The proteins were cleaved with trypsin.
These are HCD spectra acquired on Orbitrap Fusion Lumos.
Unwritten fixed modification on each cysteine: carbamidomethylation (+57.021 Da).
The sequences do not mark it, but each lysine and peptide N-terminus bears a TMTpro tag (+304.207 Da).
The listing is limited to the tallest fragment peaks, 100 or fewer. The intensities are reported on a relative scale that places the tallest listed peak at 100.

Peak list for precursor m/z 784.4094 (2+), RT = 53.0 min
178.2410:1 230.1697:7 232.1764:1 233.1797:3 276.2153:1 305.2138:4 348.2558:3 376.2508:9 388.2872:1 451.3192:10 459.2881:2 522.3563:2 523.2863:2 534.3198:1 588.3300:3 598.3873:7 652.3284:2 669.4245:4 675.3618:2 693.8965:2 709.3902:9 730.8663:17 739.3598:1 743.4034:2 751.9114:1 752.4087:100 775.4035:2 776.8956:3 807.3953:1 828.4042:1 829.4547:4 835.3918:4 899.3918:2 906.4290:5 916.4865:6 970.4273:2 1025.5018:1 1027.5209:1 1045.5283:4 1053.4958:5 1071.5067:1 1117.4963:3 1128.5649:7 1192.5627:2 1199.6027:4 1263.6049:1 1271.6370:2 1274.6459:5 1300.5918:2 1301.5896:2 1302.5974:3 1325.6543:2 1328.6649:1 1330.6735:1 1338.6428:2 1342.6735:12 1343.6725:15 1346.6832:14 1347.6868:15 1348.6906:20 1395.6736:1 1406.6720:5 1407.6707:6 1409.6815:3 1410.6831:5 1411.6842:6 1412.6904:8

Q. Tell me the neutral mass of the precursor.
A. 1566.804 Da, found by subtracting 1.00728 from the m/z and multiplying the difference by 2.

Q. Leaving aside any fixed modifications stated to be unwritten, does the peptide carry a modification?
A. Yes, this peptide carries oxidation on M2.

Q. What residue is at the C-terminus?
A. Lysine, K.

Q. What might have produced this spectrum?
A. AM(ox)ESCAFK, 99%

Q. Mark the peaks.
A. 451.3192 = y_1, 598.3873 = y_2, 669.4245 = y_3, 829.4547 = y_4, 916.4865 = y_5, 1045.5283 = y_6, 1192.5627 = y_7, 376.2508 = b_1, 523.2863 = b_2, 652.3284 = b_3, 739.3598 = b_4, 899.3918 = b_5, 970.4273 = b_6, 1117.4963 = b_7, 1027.5209 = y_6-18, 1128.5649 = y_7-64, 459.2881 = b_2-64, 588.3300 = b_3-64, 675.3618 = b_4-64, 835.3918 = b_5-64, 906.4290 = b_6-64, 1053.4958 = b_7-64, 348.2558 = a_1, 752.4087 = prec-64(2+), 775.4035 = prec-18(2+), 305.2138 = tag ion

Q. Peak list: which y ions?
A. y1, y2, y3, y4, y5, y6 and y7.